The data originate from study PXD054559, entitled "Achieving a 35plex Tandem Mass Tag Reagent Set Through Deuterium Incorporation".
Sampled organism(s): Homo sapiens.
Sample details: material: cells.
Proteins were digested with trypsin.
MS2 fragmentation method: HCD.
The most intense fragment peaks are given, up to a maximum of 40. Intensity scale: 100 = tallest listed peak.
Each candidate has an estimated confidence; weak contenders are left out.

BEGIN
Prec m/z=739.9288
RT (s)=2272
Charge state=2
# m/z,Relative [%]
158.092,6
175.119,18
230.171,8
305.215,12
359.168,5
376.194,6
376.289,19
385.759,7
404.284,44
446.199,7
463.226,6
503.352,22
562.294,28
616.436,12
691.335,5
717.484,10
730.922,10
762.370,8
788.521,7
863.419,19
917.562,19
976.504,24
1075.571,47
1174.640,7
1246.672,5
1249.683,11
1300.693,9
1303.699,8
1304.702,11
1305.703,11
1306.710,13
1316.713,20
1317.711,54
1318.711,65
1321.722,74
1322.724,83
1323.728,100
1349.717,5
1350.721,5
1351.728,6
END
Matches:
#1 (+304.21)-VVLTAEVSGGSR (confidence 0.99)
PTMs: a TMTpro tag on the N-terminus; Chemical formula: C57[13C]7H112N16[15N]2O21; Calculated monoisotopic mass: 1477.8425 Da; Error: +0.4 ppm; Cleavages seen: 9 of 11; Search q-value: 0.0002; Species: Homo sapiens; Precursor neutral mass: 1477.843 Da
Peak annotations:
y1-NH3+	158.092
y1+	175.119
cleaved tag	305.215
y4-NH3+	359.168
y4+	376.194
a1+	376.289
b1+	404.284
y5-NH3+	446.199
y5+	463.226
b2+	503.352
y6+	562.294
b3+	616.436
y7+	691.335
b4+	717.484
precursor-H2O++	730.922
y8+	762.370
b5+	788.521
y9+	863.419
b6+	917.562
y10+	976.504
y11+	1075.571